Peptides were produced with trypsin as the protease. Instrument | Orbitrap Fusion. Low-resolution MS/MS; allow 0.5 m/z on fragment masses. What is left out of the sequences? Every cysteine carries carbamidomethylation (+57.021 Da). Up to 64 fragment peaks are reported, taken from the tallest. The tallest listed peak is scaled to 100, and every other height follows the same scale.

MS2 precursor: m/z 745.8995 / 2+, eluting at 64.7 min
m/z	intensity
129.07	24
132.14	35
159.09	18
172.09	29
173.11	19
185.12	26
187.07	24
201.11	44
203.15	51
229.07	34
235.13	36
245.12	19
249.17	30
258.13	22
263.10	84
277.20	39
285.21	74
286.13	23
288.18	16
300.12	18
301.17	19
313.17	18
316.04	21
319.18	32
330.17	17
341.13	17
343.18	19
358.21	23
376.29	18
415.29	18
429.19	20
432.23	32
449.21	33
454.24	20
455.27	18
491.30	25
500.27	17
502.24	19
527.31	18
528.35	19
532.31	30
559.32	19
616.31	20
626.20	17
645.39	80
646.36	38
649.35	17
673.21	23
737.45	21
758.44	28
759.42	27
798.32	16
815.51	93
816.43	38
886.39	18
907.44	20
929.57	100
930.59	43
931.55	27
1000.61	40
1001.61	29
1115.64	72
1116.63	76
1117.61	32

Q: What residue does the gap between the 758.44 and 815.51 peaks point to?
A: Peak-to-peak difference 57.07; matches glycine (G), residue mass 57.02.

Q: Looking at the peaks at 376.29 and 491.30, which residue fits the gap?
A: Here the gap is 115.01, a match for aspartate (D) with its residue mass of 115.03.

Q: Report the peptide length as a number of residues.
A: It contains 14 residues.

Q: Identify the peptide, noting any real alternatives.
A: FDIDANGIINVTAK
Chance of being right: 99%

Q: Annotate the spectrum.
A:
mz,ion
929.57,y(9)
815.51,y(8)
263.10,b(2)
645.39,y(6)
1115.64,y(11)
930.59,y(9) 13C
1000.61,y(10)
646.36,y(6) 13C
816.43,y(8) 13C
235.13,a(2)
319.18,y(3)
532.31,y(5)
1001.61,y(10) 13C
758.44,y(7)
491.30,b(4)
129.07,y(1)-H2O
358.21,b(3)-H2O
301.17,y(3)-H2O
245.12,b(2)-H2O
376.29,b(3)

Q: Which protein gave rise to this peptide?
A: Chaperone protein DnaK (dnaK, A9A135), residues 454 to 467.